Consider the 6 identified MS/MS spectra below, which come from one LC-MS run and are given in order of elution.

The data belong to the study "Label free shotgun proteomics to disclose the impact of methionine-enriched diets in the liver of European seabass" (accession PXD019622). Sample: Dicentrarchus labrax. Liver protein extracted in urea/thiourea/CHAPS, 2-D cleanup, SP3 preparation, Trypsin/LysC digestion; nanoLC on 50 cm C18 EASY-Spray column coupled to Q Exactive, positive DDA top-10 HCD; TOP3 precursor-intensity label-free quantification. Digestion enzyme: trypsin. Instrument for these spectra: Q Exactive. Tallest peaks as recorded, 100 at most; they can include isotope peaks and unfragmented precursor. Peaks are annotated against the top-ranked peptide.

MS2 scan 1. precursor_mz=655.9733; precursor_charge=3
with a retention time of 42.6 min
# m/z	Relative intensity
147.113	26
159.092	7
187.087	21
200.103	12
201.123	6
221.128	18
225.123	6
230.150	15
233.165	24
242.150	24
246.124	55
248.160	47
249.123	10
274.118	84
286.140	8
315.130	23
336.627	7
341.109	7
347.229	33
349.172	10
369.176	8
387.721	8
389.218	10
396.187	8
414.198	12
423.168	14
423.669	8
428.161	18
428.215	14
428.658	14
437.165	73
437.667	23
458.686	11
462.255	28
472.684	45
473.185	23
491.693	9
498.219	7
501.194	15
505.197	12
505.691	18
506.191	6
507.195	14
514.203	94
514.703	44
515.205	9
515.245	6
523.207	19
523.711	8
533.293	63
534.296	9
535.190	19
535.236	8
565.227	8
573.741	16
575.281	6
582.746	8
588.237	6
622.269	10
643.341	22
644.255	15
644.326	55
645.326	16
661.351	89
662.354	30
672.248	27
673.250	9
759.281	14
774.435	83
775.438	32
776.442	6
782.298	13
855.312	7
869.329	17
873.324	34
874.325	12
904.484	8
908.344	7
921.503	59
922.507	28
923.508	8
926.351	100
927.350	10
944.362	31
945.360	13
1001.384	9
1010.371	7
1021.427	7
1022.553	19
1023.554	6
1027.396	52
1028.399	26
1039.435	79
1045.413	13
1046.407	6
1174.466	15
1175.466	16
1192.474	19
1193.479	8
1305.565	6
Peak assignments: 147.113 y1 +K | 248.160 y2 +T | 347.229 y3 +V | 462.255 y4 +D | 533.293 y5 +A | 661.351 y6 +Q | 774.435 y7 +I | 387.721 y7++ | 921.503 y8 +F | 1022.553 y9 +T | 341.109 b3 +(-17.03)-QDN | 535.190 b5 +GH | 672.248 b6 +H | 336.627 b6++ | 759.281 b7 +S | 873.324 b8 +N | 437.165 b8++ | 944.362 b9 +A | 472.684 b9++ | 1045.413 b10 +T | 523.207 b10++ | 1192.474 b11 +F | 1305.565 b12 +I | 230.150 y2-H2O | 643.341 y6-H2O | 644.326 y6-NH3 | 904.484 y8-NH3 | 855.312 b8-H2O | 428.161 b8-H2O++ | 926.351 b9-H2O | 1027.396 b10-H2O | 514.203 b10-H2O++ | 1174.466 b11-H2O | 507.195 a5 | 644.255 a6 | 200.103 QA internal | 201.123 VT internal | 221.128 TF-CO internal | 242.150 IQ internal | 249.123 TF internal | 286.140 ADV internal | 315.130 QAD internal | 389.218 FIQ internal | 414.198 QADV internal | 428.215 IQAD internal | 428.658 b8-H2O++ iso1 | 437.667 b8++ iso1 | 473.185 b9++ iso1 | 514.703 b10-H2O++ iso1 | 515.205 b10-H2O++ iso2 | 523.711 b10++ iso1 | 534.296 y5 iso1 | 645.326 y6-NH3 iso1 | 662.354 y6 iso1 | 673.250 b6 iso1 | 775.438 y7 iso1 | 776.442 y7 iso2 | 874.325 b8 iso1 | 922.507 y8 iso1 | 923.508 y8 iso2 | 927.350 b9-H2O iso1 | 945.360 b9 iso1 | 1023.554 y9 iso1 | 1028.399 b10-H2O iso1 | 1046.407 b10 iso1 | 1175.466 b11-H2O iso1 | 1193.479 b11 iso1
Assignment: (-17.03)-QDNGHHSNATFIQADVTK 0.99
PTMs: cyclisation to pyroglutamate on the N-terminus | Molecular formula: C83H124N26O30 | Monoisotopic mass: 1964.8977 Da | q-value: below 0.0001

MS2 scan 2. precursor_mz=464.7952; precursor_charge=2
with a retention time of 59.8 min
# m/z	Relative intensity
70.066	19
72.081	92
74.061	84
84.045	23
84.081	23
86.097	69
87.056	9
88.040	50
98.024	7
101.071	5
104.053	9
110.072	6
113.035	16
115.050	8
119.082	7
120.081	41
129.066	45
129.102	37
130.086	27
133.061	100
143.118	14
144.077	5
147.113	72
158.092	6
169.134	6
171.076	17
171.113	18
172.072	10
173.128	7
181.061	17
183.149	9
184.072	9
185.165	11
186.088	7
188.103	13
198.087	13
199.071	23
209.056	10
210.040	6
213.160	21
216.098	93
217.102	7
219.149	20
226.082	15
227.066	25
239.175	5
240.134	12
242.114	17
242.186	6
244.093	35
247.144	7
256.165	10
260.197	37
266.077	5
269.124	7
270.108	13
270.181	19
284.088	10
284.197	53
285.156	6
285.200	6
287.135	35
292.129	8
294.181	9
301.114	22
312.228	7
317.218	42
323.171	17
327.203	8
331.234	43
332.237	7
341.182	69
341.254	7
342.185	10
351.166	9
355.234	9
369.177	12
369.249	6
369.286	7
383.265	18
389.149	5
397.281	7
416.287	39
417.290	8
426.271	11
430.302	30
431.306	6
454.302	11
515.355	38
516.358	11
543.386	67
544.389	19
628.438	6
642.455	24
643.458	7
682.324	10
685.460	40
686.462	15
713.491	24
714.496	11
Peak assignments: 147.113 y1 +K | 260.197 y2 +L | 331.234 y3 +A | 430.302 y4 +V | 543.386 y5 +L | 642.455 y6 +V | 713.491 y7 +A | 216.098 b2 +TN | 287.135 b3 +A | 129.102 y1-H2O | 130.086 y1-NH3 | 242.186 y2-H2O | 198.087 b2-H2O | 199.071 b2-NH3 | 269.124 b3-H2O | 270.108 b3-NH3 | 369.177 b4-NH3 | 74.061 a1 | 188.103 a2 | 284.197 AVL internal | 285.156 NAV internal | 312.228 VLV internal | 383.265 AVLV internal | 397.281 LVAL internal | 72.081 imm(V) | 84.081 imm(K-NH3) | 86.097 imm(L/I) | 87.056 imm(N) | 217.102 b2 iso1 | 285.200 AVL internal iso1 | 332.237 y3 iso1 | 431.306 y4 iso1 | 544.389 y5 iso1 | 643.458 y6 iso1 | 714.496 y7 iso1
Assignment: TNAVLVALK 0.99
PTMs: none | Molecular formula: C42H77N11O12 | Monoisotopic mass: 927.5753 Da | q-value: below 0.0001
Likely co-fragmented peptide: DQGIVVGIK (2+), giving 244.093 b2 | 301.114 b3 | 317.218 y3 | 416.287 y4 | 515.355 y5 | 628.438 y6 | 685.460 y7

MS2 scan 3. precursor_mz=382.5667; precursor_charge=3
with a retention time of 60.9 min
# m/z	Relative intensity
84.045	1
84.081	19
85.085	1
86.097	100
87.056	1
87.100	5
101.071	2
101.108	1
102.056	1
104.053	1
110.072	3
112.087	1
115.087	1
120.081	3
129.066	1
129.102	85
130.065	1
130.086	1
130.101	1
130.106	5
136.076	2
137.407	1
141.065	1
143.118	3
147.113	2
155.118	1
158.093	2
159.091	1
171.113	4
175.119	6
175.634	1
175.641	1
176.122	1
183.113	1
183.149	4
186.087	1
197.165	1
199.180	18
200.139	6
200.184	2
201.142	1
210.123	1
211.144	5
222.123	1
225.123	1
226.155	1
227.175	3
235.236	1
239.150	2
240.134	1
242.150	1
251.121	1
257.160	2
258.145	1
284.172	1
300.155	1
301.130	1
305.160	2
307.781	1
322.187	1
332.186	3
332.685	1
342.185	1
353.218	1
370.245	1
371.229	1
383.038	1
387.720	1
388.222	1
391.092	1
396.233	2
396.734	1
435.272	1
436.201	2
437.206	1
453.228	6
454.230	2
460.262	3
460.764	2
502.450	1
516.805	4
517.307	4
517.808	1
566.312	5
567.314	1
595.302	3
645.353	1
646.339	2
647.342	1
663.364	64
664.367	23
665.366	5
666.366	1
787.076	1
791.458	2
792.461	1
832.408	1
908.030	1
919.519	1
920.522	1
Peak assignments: 175.119 y1 +R | 322.187 y2 +F | 453.228 y3 +M | 566.312 y4 +I | 663.364 y5 +P | 332.186 y5++ | 791.458 y6 +K | 396.233 y6++ | 919.519 y8 +GA | 460.262 y8++ | 516.805 y9++ +L | 227.175 b2 +IL | 158.093 y1-NH3 | 305.160 y2-NH3 | 436.201 y3-NH3 | 646.339 y5-NH3 | 387.720 y6-NH3++ | 199.180 a2 | 101.071 GA-CO internal | 129.066 GA internal | 143.118 LG-CO internal | 171.113 LG internal | 183.149 PI-CO internal | 200.139 AK internal | 211.144 PI internal | 226.155 KP internal | 242.150 LGA internal | 257.160 GAK internal | 342.185 PIM internal | 370.245 LGAK internal | 84.081 imm(K-NH3) | 86.097 imm(L/I) | 101.108 imm(K) | 104.053 imm(M) | 112.087 imm(R-NH3) | 120.081 imm(F) | 85.085 imm(K-NH3) iso1 | 87.100 imm(L/I) iso1 | 176.122 y1 iso1 | 200.184 a2 iso1 | 201.142 AK internal iso1 | 332.685 y5++ iso1 | 388.222 y6-NH3++ iso1 | 396.734 y6++ iso1 | 437.206 y3-NH3 iso1 | 454.230 y3 iso1 | 460.764 y8++ iso1 | 517.307 y9++ iso1 | 517.808 y9++ iso2 | 567.314 y4 iso1 | 647.342 y5-NH3 iso1 | 664.367 y5 iso1 | 665.366 y5 iso2 | 666.366 y5 iso3 | 792.461 y6 iso1 | 920.522 y8 iso1
Assignment: ILGAKPIMFR 0.99
PTMs: none | Molecular formula: C54H92N14O11S | Monoisotopic mass: 1144.6791 Da | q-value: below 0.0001

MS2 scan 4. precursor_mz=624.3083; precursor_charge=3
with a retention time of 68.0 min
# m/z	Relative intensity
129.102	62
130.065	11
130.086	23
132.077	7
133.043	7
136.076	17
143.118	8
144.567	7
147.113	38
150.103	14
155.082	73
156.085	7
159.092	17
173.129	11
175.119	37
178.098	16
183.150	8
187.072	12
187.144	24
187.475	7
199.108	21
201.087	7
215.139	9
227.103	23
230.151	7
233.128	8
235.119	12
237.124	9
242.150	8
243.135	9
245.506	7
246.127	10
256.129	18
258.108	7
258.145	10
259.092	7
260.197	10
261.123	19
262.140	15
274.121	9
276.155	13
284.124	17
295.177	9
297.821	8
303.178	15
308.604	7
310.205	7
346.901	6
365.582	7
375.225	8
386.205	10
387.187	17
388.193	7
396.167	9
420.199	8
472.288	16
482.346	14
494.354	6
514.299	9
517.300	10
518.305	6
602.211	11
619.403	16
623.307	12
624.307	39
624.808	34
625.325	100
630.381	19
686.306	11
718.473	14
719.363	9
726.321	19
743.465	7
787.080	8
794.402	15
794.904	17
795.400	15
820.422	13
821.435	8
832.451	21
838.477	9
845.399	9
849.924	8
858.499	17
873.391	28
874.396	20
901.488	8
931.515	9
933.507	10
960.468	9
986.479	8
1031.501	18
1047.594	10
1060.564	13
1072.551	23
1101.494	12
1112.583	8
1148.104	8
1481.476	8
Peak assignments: 147.113 y1 +K | 276.155 y2 +E | 517.300 y4 +LQ | 630.381 y5 +I | 743.465 y6 +I | 858.499 y7 +D | 794.402 y13++ | 155.082 b2 +GP | 284.124 b3 +E | 129.102 y1-H2O | 130.086 y1-NH3 | 258.145 y2-H2O | 386.205 y3-H2O | 387.187 y3-NH3 | 849.924 y14-H2O++ | 256.129 a3 | 624.307 prec+++ | 602.211 PEEMD internal | 156.085 b2 iso1 | 388.193 y3-NH3 iso1 | 518.305 y4 iso1 | 794.904 y13++ iso1 | 795.400 y13++ iso2
Assignment: GPEPEEMDKDIILQEK 0.99
PTMs: none | Molecular formula: C80H131N19O30S | Monoisotopic mass: 1869.9030 Da | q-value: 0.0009

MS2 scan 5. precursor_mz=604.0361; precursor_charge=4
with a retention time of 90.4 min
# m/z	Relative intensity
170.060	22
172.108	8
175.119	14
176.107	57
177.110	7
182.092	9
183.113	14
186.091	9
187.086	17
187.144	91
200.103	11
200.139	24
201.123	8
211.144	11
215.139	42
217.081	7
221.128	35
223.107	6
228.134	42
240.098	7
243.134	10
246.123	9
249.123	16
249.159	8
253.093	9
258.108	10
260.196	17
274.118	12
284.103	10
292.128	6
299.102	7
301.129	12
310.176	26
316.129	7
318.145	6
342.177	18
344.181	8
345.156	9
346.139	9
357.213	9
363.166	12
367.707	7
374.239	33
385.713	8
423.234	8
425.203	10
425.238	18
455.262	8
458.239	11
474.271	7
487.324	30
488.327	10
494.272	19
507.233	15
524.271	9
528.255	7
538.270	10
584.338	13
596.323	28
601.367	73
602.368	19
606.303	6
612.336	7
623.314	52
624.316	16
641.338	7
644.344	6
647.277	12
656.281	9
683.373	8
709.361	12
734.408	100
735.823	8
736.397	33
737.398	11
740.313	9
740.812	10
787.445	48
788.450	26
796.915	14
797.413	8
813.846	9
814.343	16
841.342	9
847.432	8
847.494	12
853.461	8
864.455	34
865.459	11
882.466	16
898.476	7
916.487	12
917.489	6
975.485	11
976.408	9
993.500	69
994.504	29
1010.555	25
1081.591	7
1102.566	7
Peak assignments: 260.196 y2 +IK | 374.239 y3 +N | 487.324 y4 +L | 601.367 y5 +N | 787.445 y6 +W | 916.487 y7 +E | 1102.566 y8 +W | 249.123 b2 +FT | 656.281 b11++ | 813.846 b13++ +WE | 357.213 y3-NH3 | 584.338 y5-NH3 | 385.713 y6-NH3++ | 898.476 y7-H2O | 346.139 b3-H2O | 841.342 b7-H2O | 647.277 b11-H2O++ | 740.313 b12-H2O++ | 740.812 b12-NH3++ | 221.128 a2 | 342.177 NLN internal | 455.262 NLNI internal | 528.255 WNLN internal | 488.327 y4 iso1 | 602.368 y5 iso1 | 788.450 y6 iso1 | 814.343 b13++ iso1 | 917.489 y7 iso1
Assignment: FTDDDKHDHLSWEWNLNIK 0.90
PTMs: none | Molecular formula: C109H153N29O34 | Monoisotopic mass: 2412.1135 Da | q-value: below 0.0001
Likely co-fragmented peptide: TLEQIEATFR (2+), giving 175.119 y1 | 215.139 b2 | 344.181 b3 | 423.234 y3 | 494.272 y4 | 623.314 y5 | 736.397 y6 | 864.455 y7 | 993.500 y8

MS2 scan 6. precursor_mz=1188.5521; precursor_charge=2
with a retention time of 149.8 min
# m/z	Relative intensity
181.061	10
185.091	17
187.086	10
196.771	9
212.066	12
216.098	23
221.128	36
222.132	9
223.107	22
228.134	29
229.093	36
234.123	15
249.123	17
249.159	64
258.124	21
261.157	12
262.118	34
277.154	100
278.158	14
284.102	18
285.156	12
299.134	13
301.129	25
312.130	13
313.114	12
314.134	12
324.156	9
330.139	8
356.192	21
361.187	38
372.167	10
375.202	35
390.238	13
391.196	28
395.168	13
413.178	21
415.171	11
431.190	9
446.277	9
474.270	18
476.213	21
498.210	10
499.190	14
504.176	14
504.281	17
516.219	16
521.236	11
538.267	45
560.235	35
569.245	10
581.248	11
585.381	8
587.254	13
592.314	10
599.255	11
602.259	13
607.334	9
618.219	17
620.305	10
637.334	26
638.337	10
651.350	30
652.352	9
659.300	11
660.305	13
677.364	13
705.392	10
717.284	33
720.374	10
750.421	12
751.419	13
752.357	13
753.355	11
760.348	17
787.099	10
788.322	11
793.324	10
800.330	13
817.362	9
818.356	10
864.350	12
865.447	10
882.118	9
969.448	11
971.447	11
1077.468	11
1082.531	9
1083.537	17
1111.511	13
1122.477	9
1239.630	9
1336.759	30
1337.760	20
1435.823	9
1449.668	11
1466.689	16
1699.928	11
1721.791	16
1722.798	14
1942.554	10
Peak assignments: 223.107 y2 +FG | 324.156 y3 +T | 277.154 b2 +IY | 390.238 b3 +I | 504.281 b4 +N | 651.350 b5 +F | 750.421 b6 +V | 865.447 b7 +D | 1111.511 b9 +MD | 1466.689 b13 | 521.236 y5-H2O | 1449.668 b13-NH3 | 249.159 a2 | 285.156 ANV internal | 312.130 NNT-H2O internal | 330.139 NNT internal | 356.192 AANV internal | 361.187 NFV internal | 372.167 AWN internal | 375.202 INF internal | 391.196 YIN internal | 415.171 WNN internal | 431.190 NNTT internal | 474.270 INFV internal | 476.213 NFVD internal | 516.219 WNNT internal | 538.267 YINF internal | 278.158 b2 iso1 | 652.352 b5 iso1
Assignment: IYINFVDMDAANVAWNNTTFG 0.99
PTMs: none | Molecular formula: C108H154N26O33S | Monoisotopic mass: 2375.0892 Da | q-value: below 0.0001